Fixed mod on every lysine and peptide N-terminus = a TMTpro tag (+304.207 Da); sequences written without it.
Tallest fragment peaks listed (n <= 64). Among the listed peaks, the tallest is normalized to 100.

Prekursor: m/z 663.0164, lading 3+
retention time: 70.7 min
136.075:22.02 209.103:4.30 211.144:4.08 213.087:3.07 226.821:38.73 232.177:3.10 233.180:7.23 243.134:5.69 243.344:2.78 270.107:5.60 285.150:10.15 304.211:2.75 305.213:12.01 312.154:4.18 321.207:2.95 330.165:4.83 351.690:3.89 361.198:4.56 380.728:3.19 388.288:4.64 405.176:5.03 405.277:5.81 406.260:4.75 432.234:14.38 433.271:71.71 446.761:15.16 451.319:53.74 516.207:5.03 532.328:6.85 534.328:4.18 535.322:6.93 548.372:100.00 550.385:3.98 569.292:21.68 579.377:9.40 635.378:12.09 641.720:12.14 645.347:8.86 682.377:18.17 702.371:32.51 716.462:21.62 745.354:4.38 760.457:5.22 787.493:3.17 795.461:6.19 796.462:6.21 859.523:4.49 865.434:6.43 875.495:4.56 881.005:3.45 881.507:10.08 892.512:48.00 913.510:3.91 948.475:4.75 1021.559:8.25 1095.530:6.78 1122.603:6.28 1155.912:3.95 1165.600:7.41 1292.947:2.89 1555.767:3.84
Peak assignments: 136.075 [Imm-Y], 209.103 [internal HA], 211.144 [internal PL], 213.087 [internal PN[Deamidated]], 270.107 [internal PN[Deamidated]G], 285.150 [y4²⁺], 305.213 [cleaved tag], 361.198 [y2], 405.277 [a1], 432.234 [y3], 433.271 [b1], 446.761 [y7²⁺], 569.292 [y4], 645.347 [b3], 682.377 [y5], 702.371 [b4], 795.461 [y6], 796.462 [y6+i], 865.434 [b5], 892.512 [y7], 948.475 [b6-H2O], 1021.559 [y8], 1095.530 [b7], 1122.603 [y9]
Best hit: QPN[Deamidated]GYTEPLLHAWR
Posterior probability: 95%
Could also be: none close
Precursor error: -0.5 ppm | Backbone bonds with an ion: 11 of 13 | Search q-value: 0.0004 | Observed mass: 1986.027 Da | Residues whose order the peaks leave open: P2-N3, W13-R14

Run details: The peptides come from proteins digested with trypsin. MS used: Orbitrap Fusion Lumos.